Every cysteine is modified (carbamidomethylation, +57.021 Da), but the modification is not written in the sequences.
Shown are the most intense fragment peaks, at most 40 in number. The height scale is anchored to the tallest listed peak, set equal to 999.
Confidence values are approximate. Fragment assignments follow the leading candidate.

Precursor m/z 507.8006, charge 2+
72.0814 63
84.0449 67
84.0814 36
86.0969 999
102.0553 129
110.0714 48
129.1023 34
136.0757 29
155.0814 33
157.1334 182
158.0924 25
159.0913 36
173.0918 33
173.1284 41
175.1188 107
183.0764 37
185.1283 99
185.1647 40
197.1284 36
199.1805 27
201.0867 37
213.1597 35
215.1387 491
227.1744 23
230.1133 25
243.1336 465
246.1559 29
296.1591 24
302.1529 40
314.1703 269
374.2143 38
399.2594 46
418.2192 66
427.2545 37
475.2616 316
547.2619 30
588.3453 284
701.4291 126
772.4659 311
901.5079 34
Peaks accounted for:
175.1188 → y1 +R
246.1559 → y2 +A
374.2143 → y3 +Q
475.2616 → y4 +T
588.3453 → y5 +I
701.4291 → y6 +L
772.4659 → y7 +A
901.5079 → y8 +E
243.1336 → b2 +LE
314.1703 → b3 +A
427.2545 → b4 +L
158.0924 → y1-NH3
296.1591 → b3-H2O
215.1387 → a2
399.2594 → a4
157.1334 → AL-CO internal
173.0918 → EA-CO internal
183.0764 → EA-H2O internal
185.1283 → AL internal
199.1805 → LI-CO internal
201.0867 → EA internal
227.1744 → LI internal
230.1133 → TQ internal
84.0449 → immonium E-H2O
86.0969 → immonium L/I
102.0553 → immonium E
Best hit: LEALITQAR (prob. 0.99)
Elemental formula: C44H79N13O14; Calculated monoisotopic mass: 1013.5869 Da; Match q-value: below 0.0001; Taxon: Dicentrarchus labrax

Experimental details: The sample comes from Dicentrarchus labrax. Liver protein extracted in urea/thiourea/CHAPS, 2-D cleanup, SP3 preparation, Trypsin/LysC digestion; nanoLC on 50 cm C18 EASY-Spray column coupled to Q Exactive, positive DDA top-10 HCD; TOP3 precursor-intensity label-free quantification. Sample conditions: material: liver; time: 85 days of feeding. Proteins were cut into peptides with trypsin. Spectra from Q Exactive.